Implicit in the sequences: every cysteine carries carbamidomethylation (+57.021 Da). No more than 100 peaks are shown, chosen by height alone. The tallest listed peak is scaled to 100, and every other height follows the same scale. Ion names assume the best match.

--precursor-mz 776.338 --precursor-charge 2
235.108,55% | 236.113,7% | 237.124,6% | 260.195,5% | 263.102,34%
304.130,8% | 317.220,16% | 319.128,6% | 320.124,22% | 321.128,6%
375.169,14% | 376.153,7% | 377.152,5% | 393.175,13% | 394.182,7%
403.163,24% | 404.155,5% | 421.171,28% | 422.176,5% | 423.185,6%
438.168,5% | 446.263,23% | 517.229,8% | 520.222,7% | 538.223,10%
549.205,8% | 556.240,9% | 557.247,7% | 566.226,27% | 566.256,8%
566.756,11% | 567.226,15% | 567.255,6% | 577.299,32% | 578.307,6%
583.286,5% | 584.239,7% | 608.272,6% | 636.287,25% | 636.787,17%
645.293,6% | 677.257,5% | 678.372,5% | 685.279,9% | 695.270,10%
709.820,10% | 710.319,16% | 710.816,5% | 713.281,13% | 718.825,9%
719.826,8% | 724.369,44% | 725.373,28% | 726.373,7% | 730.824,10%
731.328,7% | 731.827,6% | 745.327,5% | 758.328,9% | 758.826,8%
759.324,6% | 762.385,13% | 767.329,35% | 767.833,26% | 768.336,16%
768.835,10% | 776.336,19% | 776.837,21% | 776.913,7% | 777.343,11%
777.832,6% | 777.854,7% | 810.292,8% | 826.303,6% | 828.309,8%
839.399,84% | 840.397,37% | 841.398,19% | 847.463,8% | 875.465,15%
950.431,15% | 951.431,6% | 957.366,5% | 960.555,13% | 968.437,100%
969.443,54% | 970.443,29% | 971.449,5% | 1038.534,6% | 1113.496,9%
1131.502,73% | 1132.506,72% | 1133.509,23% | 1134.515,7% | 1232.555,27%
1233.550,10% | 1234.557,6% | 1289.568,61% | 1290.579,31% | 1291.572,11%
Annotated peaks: 260.195 = y2 | 317.220 = y3 | 446.263 = y4 | 577.299 = y5 | 724.369 = y6 | 839.399 = y7 | 968.437 = y8 | 1131.502 = y9 | 566.256 = y9++ | 1232.555 = y10 | 1289.568 = y11 | 645.293 = y11++ | 718.825 = y12++ | 263.102 = b2 | 320.124 = b3 | 421.171 = b4 | 584.239 = b5 | 713.281 = b6 | 828.309 = b7 | 950.431 = y8-H2O | 1113.496 = y9-H2O | 608.272 = y10-NH3++ | 636.287 = y11-H2O++ | 709.820 = y12-H2O++ | 710.319 = y12-NH3++ | 403.163 = b4-H2O | 566.226 = b5-H2O | 695.270 = b6-H2O | 810.292 = b7-H2O | 957.366 = b8-H2O | 235.108 = a2 | 393.175 = a4 | 556.240 = a5 | 685.279 = a6 | 767.329 = prec-H2O++ | 776.336 = prec++ | 236.113 = a2 M+1 | 321.128 = b3 M+1 | 422.176 = b4 M+1 | 567.226 = b5-H2O M+1 | 578.307 = y5 M+1 | 636.787 = y11-H2O++ M+1 | 710.816 = y12-NH3++ M+1 | 725.373 = y6 M+1 | 726.373 = y6 M+2 | 767.833 = prec-H2O++ M+1 | 768.336 = prec-H2O++ M+2 | 768.835 = prec-H2O++ M+3 | 776.837 = prec++ M+1 | 777.343 = prec++ M+2 | 840.397 = y7 M+1 | 841.398 = y7 M+2 | 951.431 = y8-H2O M+1 | 969.443 = y8 M+1 | 970.443 = y8 M+2 | 971.449 = y8 M+3 | 1132.506 = y9 M+1 | 1133.509 = y9 M+2 | 1134.515 = y9 M+3 | 1233.550 = y10 M+1 | 1234.557 = y10 M+2 | 1290.579 = y11 M+1 | 1291.572 = y11 M+2
Likeliest peptide: N(deam)FGTYEDFMEGLK
Estimated probability: 99%
Mods: deamidation on N1; Formula: C70H98N14O24S; Cleavages seen: 11 of 12; Neutral mass: 1550.661 Da; Order taken from the database: L12-K13

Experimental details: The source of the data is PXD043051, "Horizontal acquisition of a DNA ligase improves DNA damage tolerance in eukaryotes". The specimen is from Adineta vaga. Experimental condition: material: whole animal soluble protein extract. Enzymatic digestion was performed using trypsin. Spectra were acquired on timsTOF Pro.